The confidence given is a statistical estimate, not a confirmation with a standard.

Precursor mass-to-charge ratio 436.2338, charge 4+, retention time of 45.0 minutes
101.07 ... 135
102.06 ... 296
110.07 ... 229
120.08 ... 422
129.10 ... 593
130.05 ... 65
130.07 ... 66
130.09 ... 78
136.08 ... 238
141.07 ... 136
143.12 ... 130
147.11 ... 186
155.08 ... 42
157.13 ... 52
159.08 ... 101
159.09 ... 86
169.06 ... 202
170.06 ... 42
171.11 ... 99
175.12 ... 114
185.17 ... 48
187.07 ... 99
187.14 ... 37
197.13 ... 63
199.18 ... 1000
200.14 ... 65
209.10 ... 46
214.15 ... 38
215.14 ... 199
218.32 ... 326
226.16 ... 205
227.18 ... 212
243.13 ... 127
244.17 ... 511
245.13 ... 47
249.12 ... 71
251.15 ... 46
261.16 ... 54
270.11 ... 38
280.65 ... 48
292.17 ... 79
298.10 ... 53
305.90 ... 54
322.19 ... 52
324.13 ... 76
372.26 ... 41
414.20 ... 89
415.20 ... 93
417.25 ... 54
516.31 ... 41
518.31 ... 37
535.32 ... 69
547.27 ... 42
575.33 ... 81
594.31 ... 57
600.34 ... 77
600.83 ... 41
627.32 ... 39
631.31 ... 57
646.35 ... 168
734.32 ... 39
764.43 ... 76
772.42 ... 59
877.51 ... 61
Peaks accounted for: y1 (147.11), y2 (244.17), y3 (372.26), y4 (535.32), y6 (764.43), y7 (877.51), y10++ (600.83), b2 (227.18), y1-H2O (129.10), y1-NH3 (130.09), y2-H2O (226.16), y5-NH3 (646.35), a2 (199.18), internal-AHL (322.19), internal-DAH (324.13), imm(Q) (101.07), imm(E) (102.06), imm(H) (110.07), imm(Y) (136.08)
Likeliest peptide: LLEGEDAHLTQYKPK
Certainty: 0.99
Modified residues: none | Elemental formula: C78H124N20O25 | Calculated monoisotopic mass: 1740.9046 Da | Error: +0.8 ppm | Explained intensity: 52% | Organism: Mus musculus | Measured neutral mass: 1740.906 Da

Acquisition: The biological source of the sample is Mus musculus. Skin fractionated by sequential buffers; 10 µg soluble protein or 5 mg pellet reduced, alkylated, PNGase-F deglycosylated, Lys-C/trypsin digested, C18 desalted; LC-MS/MS on Q Exactive HF. Recorded for this sample: material: back skin; extract: enzymatic decellularization (phospholipase A2). The protease used was trypsin. Instrument | Q Exactive HF.